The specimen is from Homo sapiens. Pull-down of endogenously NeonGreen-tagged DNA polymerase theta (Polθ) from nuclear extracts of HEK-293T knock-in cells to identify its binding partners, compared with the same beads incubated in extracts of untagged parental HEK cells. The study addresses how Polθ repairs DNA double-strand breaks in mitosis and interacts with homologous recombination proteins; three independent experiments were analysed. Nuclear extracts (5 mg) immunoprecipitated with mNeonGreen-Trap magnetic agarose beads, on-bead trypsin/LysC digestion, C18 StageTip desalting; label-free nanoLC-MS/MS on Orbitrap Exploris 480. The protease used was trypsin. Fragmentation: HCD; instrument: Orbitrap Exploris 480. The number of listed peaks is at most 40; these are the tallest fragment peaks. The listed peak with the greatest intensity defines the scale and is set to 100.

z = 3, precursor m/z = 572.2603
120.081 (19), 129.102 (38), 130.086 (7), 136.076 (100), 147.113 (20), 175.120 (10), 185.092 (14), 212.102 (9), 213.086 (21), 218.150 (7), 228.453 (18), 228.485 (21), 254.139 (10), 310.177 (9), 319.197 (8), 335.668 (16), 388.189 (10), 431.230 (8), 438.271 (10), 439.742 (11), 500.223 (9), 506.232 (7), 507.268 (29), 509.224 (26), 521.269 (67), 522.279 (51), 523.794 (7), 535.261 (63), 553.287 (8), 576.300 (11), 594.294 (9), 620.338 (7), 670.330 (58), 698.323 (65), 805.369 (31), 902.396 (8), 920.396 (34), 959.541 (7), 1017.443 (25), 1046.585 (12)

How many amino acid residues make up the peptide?
16 residues.

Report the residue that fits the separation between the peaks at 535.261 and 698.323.
Observed 163.062, residue mass 163.063, matched to tyrosine (Y).

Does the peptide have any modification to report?
No.

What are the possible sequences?
1. GRSSFYPDGGDQETAK, probability 99%

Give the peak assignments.
mz,ion
147.113,y1
218.150,y2
319.197,y3
576.300,y5
805.369,y8
920.396,y9
1017.443,y10
509.224,y10++
388.189,b4
535.261,b5
698.323,b6
129.102,y1-H2O
130.086,y1-NH3
902.396,y9-H2O
500.223,y10-H2O++
507.268,a5
670.330,a6
185.092,internal-PD-CO
213.086,internal-PD
120.081,Imm-F
136.076,Imm-Y

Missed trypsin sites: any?
1, C-terminal to R2.

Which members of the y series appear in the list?
y1, y2, y3, y5, y8, y9 and y10.